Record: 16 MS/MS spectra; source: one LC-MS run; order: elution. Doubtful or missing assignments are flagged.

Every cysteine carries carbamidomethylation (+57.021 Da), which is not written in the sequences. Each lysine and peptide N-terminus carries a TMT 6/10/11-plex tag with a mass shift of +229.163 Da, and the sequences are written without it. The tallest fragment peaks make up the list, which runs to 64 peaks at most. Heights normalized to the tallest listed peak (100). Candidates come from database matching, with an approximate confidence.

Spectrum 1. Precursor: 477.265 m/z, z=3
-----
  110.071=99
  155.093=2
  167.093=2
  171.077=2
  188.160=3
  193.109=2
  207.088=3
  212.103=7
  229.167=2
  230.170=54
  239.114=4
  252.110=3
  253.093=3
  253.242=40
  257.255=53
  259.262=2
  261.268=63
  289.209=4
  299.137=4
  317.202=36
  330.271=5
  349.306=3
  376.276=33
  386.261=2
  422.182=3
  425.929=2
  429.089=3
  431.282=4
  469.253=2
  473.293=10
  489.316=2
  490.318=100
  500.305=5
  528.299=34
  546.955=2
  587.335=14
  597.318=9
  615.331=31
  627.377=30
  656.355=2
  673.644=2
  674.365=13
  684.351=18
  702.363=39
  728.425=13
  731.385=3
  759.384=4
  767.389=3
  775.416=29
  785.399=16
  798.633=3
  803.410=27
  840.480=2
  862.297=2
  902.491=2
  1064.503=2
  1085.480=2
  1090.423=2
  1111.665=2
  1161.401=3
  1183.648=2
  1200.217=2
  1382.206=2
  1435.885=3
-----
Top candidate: SPNSSTHNK (high)
Fragment matches:
m/z 376.276: y1
m/z 490.318: y2
m/z 627.377: y3
m/z 728.425: y4
m/z 902.491: y6
m/z 317.202: b1
m/z 528.299: b3
m/z 615.331: b4
m/z 702.363: b5
m/z 803.410: b6
m/z 473.293: y2-NH3
m/z 597.318: b4-H2O
m/z 684.351: b5-H2O
m/z 785.399: b6-H2O
m/z 289.209: a1
m/z 386.261: a2
m/z 500.305: a3
m/z 587.335: a4
m/z 674.365: a5
m/z 775.416: a6
m/z 212.103: int(PN)
m/z 239.114: int(TH)
m/z 252.110: int(HN)
m/z 299.137: int(PNS)
m/z 110.071: immonium H
m/z 230.170: intact tag

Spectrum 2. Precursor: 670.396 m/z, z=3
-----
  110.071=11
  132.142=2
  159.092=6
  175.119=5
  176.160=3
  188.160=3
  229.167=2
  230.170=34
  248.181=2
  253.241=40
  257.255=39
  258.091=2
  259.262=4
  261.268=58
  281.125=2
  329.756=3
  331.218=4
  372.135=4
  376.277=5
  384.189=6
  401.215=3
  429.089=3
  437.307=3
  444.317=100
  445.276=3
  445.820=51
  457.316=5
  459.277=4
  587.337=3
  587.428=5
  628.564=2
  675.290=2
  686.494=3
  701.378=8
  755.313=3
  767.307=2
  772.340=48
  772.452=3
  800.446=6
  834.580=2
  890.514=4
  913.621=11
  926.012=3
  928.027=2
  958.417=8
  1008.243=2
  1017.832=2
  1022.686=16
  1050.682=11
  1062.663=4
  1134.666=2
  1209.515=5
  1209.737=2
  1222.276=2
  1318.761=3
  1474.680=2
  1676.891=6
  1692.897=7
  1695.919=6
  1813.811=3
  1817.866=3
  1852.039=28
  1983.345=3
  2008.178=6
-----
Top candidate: TQQNVFNNTKK (fairly high)
Fragment matches:
m/z 376.277: y1
m/z 834.580: y3
m/z 1062.663: y5
m/z 1209.737: y6
m/z 331.218: b1
m/z 459.277: b2
m/z 587.337: b3
m/z 701.378: b4
m/z 800.446: b5
m/z 772.452: a5
m/z 230.170: intact tag

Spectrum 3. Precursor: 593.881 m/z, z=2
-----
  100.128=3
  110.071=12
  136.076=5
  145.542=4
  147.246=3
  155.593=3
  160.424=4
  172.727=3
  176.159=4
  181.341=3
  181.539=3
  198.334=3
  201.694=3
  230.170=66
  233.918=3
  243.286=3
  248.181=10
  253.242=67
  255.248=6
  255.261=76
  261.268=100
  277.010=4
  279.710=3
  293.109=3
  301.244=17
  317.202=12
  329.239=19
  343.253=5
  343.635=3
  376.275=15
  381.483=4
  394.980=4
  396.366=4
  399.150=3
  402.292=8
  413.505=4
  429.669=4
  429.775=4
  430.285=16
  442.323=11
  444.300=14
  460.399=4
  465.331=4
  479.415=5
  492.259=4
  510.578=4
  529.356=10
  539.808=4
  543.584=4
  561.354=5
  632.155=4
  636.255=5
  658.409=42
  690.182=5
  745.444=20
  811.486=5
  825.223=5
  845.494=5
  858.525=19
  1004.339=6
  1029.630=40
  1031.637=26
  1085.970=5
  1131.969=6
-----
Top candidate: VISPGQK (fairly high)
Fragment matches:
m/z 376.275: y1
m/z 561.354: y3
m/z 658.409: y4
m/z 745.444: y5
m/z 858.525: y6
m/z 329.239: b1
m/z 442.323: b2
m/z 529.356: b3
m/z 811.486: b6
m/z 301.244: a1
m/z 230.170: intact tag

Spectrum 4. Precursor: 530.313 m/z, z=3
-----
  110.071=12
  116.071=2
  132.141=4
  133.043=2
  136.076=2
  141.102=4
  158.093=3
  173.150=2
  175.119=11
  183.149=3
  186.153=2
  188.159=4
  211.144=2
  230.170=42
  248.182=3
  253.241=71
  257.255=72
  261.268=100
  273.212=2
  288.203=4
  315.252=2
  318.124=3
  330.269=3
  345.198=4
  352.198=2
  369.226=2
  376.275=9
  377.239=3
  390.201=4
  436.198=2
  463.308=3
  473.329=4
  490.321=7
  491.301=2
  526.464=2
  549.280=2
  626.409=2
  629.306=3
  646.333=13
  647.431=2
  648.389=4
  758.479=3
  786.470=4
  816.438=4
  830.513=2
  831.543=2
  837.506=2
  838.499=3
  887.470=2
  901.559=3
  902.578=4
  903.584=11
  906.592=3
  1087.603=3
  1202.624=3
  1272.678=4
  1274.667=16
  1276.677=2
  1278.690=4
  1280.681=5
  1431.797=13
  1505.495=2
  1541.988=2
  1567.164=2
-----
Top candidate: DKAGLPLTCR (fairly high)
Fragment matches:
m/z 175.119: y1
m/z 436.198: y3
m/z 549.280: y4
m/z 646.333: y5
m/z 816.438: y7
m/z 887.470: y8
m/z 345.198: b1
m/z 830.513: b4
m/z 158.093: y1-NH3
m/z 318.124: y2-NH3
m/z 629.306: y5-NH3
m/z 133.043: immonium C(cam)
m/z 230.170: intact tag

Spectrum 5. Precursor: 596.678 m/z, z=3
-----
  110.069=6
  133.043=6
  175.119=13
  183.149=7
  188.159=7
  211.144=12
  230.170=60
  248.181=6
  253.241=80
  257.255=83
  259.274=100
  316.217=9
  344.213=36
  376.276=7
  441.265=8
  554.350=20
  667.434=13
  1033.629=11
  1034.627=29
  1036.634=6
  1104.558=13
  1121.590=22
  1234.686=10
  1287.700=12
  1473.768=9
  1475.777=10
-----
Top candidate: NPLICQSDVKR (high)
Fragment matches:
m/z 175.119: y1
m/z 1121.590: y7
m/z 1234.686: y8
m/z 344.213: b1
m/z 441.265: b2
m/z 554.350: b3
m/z 667.434: b4
m/z 1104.558: y7-NH3
m/z 316.217: a1
m/z 133.043: immonium C(cam)
m/z 230.170: intact tag

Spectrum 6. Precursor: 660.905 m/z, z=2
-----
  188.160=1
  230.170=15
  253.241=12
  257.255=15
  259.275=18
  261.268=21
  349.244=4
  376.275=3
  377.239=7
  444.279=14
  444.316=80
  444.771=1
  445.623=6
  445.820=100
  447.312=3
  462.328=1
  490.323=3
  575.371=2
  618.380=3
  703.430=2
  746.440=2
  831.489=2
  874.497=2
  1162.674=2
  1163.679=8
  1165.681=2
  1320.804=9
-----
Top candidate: FIQQQAK (fairly high); alternatively FLQQQAK (very low)
Fragment matches, taking the likeliest candidate:
m/z 376.275: y1
m/z 447.312: y2
m/z 575.371: y3
m/z 703.430: y4
m/z 831.489: y5
m/z 377.239: b1
m/z 490.323: b2
m/z 618.380: b3
m/z 746.440: b4
m/z 874.497: b5
m/z 349.244: a1
m/z 462.328: a2
m/z 1320.804: p
m/z 230.170: intact tag

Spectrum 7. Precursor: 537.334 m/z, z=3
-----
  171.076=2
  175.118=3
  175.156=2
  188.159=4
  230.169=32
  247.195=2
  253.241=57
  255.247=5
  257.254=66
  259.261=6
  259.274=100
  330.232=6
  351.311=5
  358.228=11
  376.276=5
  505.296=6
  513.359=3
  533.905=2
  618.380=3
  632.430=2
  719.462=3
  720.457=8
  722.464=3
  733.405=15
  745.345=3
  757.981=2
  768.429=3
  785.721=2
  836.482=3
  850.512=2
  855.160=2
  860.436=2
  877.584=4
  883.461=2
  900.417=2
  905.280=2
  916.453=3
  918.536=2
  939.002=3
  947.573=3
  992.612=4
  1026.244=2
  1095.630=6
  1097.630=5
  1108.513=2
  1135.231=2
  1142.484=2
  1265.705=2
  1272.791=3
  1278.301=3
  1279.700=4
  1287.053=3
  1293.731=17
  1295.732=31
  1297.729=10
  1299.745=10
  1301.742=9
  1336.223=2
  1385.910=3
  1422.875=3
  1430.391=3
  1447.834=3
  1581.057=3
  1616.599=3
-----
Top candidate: QFLDSGKK (fairly high)
Fragment matches:
m/z 376.276: y1
m/z 877.584: y4
m/z 992.612: y5
m/z 358.228: b1
m/z 505.296: b2
m/z 618.380: b3
m/z 733.405: b4
m/z 860.436: b6-NH3
m/z 330.232: a1
m/z 230.169: intact tag

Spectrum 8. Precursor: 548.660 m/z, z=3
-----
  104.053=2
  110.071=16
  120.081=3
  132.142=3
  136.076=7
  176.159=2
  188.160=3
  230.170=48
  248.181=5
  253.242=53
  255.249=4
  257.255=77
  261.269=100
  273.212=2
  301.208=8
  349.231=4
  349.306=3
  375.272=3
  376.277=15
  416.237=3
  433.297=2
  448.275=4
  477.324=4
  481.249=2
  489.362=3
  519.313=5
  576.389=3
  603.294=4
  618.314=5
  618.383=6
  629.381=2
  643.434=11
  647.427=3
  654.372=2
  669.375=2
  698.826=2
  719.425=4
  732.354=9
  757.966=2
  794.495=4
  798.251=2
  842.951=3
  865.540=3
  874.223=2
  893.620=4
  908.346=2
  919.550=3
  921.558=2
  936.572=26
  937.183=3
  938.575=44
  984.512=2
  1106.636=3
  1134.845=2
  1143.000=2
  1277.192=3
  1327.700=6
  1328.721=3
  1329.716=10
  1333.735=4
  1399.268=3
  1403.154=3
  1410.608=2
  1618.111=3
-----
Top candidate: ADMANLRPVAK (fairly high)
Fragment matches:
m/z 376.277: y1
m/z 643.434: y4
m/z 301.208: b1
m/z 416.237: b2
m/z 618.314: b4
m/z 732.354: b5
m/z 984.512: b7-NH3
m/z 273.212: a1
m/z 104.053: immonium M
m/z 230.170: intact tag

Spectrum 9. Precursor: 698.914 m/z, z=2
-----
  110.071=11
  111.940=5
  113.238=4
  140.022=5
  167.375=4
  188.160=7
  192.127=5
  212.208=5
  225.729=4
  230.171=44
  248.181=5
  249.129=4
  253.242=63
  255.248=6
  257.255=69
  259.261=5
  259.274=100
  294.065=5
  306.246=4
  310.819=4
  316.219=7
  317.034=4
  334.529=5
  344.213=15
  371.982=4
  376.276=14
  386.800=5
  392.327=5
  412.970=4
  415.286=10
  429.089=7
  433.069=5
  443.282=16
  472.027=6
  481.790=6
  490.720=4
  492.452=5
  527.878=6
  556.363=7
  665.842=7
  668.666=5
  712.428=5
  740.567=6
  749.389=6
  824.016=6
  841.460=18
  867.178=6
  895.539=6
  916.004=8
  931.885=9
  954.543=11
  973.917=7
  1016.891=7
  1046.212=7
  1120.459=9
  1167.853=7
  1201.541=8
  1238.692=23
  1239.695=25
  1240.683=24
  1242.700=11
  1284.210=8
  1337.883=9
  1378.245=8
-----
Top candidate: NVISSGSFK (fairly high)
Fragment matches:
m/z 376.276: y1
m/z 841.460: y6
m/z 954.543: y7
m/z 344.213: b1
m/z 443.282: b2
m/z 556.363: b3
m/z 316.219: a1
m/z 415.286: a2
m/z 230.171: intact tag

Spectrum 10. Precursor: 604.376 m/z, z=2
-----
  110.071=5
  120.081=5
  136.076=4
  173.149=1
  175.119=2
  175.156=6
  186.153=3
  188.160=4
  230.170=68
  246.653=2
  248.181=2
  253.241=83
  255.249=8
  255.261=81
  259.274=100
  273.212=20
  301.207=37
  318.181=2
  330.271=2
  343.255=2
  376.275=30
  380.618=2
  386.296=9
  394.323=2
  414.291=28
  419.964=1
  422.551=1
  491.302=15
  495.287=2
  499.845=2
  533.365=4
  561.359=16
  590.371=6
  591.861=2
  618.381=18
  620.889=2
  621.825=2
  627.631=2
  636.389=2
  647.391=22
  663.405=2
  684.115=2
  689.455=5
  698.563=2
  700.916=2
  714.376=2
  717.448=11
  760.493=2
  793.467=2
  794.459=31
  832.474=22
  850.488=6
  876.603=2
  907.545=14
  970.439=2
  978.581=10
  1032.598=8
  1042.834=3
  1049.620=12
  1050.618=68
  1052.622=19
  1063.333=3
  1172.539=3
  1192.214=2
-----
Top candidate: ALFGVDK (high)
Fragment matches:
m/z 376.275: y1
m/z 491.302: y2
m/z 590.371: y3
m/z 647.391: y4
m/z 794.459: y5
m/z 907.545: y6
m/z 301.207: b1
m/z 414.291: b2
m/z 561.359: b3
m/z 618.381: b4
m/z 717.448: b5
m/z 832.474: b6
m/z 273.212: a1
m/z 386.296: a2
m/z 533.365: a3
m/z 689.455: a5
m/z 318.181: int(LFG)
m/z 120.081: immonium F
m/z 230.170: intact tag

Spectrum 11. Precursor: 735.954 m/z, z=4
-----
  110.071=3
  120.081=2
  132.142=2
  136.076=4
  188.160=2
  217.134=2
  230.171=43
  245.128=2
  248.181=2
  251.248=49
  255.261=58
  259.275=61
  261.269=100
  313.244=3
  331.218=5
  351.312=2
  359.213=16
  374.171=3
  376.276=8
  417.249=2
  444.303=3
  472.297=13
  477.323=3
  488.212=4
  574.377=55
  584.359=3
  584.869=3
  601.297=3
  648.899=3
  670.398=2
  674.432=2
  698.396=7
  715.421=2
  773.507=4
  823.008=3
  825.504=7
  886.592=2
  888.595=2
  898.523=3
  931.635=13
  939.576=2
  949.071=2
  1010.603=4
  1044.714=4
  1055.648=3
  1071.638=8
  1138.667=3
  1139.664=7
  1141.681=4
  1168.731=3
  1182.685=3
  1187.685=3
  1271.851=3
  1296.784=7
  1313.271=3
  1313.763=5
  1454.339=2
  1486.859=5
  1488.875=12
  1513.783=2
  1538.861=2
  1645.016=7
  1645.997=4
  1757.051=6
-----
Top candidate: ELPEKLQPFENLLKPTK (high)
Fragment matches:
m/z 376.276: y1
m/z 477.323: y2
m/z 574.377: y3
m/z 931.635: y4
m/z 1044.714: y5
m/z 1271.851: y7
m/z 1645.016: y10
m/z 823.008: y10^2
m/z 359.213: b1
m/z 472.297: b2
m/z 698.396: b4
m/z 1055.648: b5
m/z 1168.731: b6
m/z 584.869: b6^2
m/z 1296.784: b7
m/z 648.899: b7^2
m/z 331.218: a1
m/z 444.303: a2
m/z 670.398: a4
m/z 374.171: int(PFE)
m/z 488.212: int(PFEN)
m/z 584.359: int(PEK)
m/z 601.297: int(PFENL)
m/z 825.504: int(PEKLQ)
m/z 120.081: immonium F
m/z 230.171: intact tag

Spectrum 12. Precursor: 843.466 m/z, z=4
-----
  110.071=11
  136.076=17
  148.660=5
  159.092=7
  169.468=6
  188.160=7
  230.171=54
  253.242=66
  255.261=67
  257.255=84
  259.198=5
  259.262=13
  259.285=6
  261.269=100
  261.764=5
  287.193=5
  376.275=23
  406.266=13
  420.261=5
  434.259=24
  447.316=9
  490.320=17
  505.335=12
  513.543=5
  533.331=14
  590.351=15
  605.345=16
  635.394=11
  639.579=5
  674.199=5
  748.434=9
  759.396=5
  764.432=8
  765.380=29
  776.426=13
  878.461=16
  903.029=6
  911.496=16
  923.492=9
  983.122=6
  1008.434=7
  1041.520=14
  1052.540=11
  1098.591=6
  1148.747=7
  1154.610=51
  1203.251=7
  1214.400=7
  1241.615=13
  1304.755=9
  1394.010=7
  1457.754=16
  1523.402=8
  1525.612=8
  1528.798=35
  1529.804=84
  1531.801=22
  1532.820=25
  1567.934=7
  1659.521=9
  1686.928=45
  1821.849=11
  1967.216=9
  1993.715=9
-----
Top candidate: KVNIDFEPFRPINTSLYLCDNK (fairly high)
Fragment matches:
m/z 376.275: y1
m/z 490.320: y2
m/z 605.345: y3
m/z 765.380: y4
m/z 878.461: y5
m/z 1041.520: y6
m/z 1154.610: y7
m/z 1241.615: y8
m/z 1098.591: y16^2
m/z 1304.755: b7
m/z 136.076: immonium Y
m/z 230.171: intact tag

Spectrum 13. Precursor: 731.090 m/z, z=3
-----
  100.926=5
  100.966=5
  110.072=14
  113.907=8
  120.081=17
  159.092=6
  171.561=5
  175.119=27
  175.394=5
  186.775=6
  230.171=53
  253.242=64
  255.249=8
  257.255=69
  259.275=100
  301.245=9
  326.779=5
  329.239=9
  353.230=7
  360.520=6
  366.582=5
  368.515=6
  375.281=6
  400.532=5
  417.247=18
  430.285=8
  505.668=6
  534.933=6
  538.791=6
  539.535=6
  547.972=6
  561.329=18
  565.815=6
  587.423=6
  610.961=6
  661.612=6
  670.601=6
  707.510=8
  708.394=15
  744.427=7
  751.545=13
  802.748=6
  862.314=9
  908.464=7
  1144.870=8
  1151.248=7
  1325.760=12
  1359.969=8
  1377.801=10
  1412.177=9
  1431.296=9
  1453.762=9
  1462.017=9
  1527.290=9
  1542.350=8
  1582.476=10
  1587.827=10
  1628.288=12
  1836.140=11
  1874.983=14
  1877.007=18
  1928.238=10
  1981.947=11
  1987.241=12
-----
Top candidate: VTMFPIKGDIVDLER (high)
Fragment matches:
m/z 175.119: y1
m/z 417.247: y3
m/z 744.427: y6
m/z 329.239: b1
m/z 430.285: b2
m/z 561.329: b3
m/z 708.394: b4
m/z 301.245: a1
m/z 120.081: immonium F
m/z 230.171: intact tag

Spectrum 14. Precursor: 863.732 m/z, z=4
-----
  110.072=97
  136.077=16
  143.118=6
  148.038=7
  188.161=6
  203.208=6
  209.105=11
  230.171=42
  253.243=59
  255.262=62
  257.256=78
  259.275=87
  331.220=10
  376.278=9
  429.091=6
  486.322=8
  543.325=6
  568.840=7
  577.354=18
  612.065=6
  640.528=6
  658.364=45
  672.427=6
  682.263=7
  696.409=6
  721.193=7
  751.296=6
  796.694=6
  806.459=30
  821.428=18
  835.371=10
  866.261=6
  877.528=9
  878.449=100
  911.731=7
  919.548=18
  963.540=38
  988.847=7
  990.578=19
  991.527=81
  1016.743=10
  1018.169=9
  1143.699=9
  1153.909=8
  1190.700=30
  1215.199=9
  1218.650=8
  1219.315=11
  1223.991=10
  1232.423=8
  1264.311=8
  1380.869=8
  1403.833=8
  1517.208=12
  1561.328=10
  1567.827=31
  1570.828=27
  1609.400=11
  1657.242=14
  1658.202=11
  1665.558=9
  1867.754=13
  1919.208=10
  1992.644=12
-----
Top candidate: ELGEYGLHAYTEVKNVTVALTQKNS (fairly high)
Fragment matches:
m/z 577.354: y3
m/z 806.459: y5
m/z 919.548: y6
m/z 990.578: y7
m/z 1190.700: y9
m/z 658.364: b4
m/z 821.428: b5
m/z 878.449: b6
m/z 991.527: b7
m/z 331.220: a1
m/z 963.540: a7
m/z 672.427: int(KNVT)
m/z 110.072: immonium H
m/z 136.077: immonium Y
m/z 230.171: intact tag

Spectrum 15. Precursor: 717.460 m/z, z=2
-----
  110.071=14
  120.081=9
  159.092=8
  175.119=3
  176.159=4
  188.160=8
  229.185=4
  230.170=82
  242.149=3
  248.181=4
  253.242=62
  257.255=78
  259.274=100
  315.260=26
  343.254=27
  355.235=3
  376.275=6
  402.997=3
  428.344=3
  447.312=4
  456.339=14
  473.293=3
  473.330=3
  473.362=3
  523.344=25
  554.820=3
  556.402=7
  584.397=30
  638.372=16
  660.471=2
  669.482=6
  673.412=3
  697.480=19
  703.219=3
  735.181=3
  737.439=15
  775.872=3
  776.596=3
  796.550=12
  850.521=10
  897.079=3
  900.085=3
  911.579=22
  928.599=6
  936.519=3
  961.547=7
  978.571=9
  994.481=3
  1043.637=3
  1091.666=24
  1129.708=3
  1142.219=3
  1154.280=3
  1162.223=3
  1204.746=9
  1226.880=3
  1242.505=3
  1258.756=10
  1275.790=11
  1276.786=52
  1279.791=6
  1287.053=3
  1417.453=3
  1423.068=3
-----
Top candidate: ILQLVDKF (high)
Fragment matches:
m/z 523.344: y2
m/z 638.372: y3
m/z 737.439: y4
m/z 850.521: y5
m/z 1091.666: y7
m/z 343.254: b1
m/z 456.339: b2
m/z 584.397: b3
m/z 697.480: b4
m/z 796.550: b5
m/z 911.579: b6
m/z 961.547: y6-NH3
m/z 315.260: a1
m/z 428.344: a2
m/z 556.402: a3
m/z 669.482: a4
m/z 355.235: int(LQL)
m/z 120.081: immonium F
m/z 230.170: intact tag

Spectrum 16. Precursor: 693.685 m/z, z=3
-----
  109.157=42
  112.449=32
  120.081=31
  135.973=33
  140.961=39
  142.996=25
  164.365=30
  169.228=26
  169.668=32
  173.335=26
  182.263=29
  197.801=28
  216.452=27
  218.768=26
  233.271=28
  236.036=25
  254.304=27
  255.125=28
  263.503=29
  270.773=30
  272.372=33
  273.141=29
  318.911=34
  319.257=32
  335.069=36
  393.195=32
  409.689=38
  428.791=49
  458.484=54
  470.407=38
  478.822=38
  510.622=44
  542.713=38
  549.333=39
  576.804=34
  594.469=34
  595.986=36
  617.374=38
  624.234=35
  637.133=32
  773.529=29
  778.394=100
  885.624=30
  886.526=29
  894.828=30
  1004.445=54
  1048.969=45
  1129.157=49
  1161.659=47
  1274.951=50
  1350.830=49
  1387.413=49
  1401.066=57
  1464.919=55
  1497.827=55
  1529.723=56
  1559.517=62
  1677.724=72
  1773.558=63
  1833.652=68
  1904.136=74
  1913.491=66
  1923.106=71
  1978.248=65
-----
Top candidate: QGFTDLLAEGFFDSFR (low)
Fragment matches:
m/z 409.689: y6^2
m/z 1004.445: y8
m/z 778.394: b5
m/z 120.081: immonium F

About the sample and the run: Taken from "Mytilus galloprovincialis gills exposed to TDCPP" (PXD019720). The sample was taken from Mytilus galloprovincialis. Conditions of this sample: run type: fraction series; material: gills; mixed conditions: control, solvent control (acetone) and TDCPP 10 µg/L at 7 and 28 days; extract: high pH reversed-phase peptide fraction; fraction: fraction 7. Protein cleavage by trypsin. Note that the instrument was LTQ Orbitrap Elite.